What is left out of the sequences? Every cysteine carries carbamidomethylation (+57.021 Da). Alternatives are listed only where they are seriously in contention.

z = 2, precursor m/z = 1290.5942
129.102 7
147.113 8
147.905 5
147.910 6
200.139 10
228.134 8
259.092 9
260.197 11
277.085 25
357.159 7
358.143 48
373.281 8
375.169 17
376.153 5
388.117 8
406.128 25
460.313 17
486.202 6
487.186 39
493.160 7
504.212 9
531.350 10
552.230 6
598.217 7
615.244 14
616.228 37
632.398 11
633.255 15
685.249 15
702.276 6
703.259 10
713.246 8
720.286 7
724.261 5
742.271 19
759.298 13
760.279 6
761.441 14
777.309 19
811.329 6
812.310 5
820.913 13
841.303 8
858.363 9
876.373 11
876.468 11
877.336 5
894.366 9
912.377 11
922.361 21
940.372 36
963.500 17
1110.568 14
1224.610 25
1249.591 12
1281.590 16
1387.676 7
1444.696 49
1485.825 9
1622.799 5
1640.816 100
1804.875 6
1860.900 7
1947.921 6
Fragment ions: 1640.816: y15; 1444.696: y13; 358.143: b3-NH3; 487.186: b4-NH3; 616.228: b5-NH3; 940.372: b8; 406.128: internal M[Oxidation]EE; 277.085: internal M[Oxidation]E; 1224.610: y11; 922.361: b8-H2O; 777.309: b7; 460.313: y4; 963.500: y9; 375.169: b3; 1281.590: precursor-H2O^2; 633.255: b5; 1110.568: y10; 615.244: b5-H2O; 761.441: y7; 820.913: y15^2; 759.298: b7-H2O; 876.468: y8; 876.373: b8-CH4SO; 912.377: a8; 632.398: y6; 260.197: y2; 200.139: a2; 703.259: b6-NH3; 531.350: y5; 259.092: internal EE; 504.212: b4; 147.113: y1; 388.117: internal M[Oxidation]EE-H2O; 228.134: b2; 373.281: y3; 1387.676: y12; 1860.900: y17; 357.159: b3-H2O; 129.102: y1-H2O; 720.286: b6; 493.160: internal M[Oxidation]EES; 760.279: b7-NH3; 702.276: b6-H2O; 486.202: b4-H2O; 1947.921: y18; 1622.799: y15-H2O; 376.153: internal VM[Oxidation]E
Match: QVM[Oxidation]EESGYPVGYNFSDETASLLK (very strong)
PTMs: oxidation on M3; Monoisotopic mass: 2579.1738 Da; Backbone bonds with an ion: 20 of 22; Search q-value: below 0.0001; Protein match: DNA-directed RNA polymerase subunit alpha (rpoA, A0AA86AP40); Precursor neutral mass: 2579.174 Da

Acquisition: The study covers Sulfurospirillum multivorans and Sulfurospirillum cavolei NBRC 109482. For digestion, trypsin was used. These are HCD spectra acquired on Orbitrap Fusion.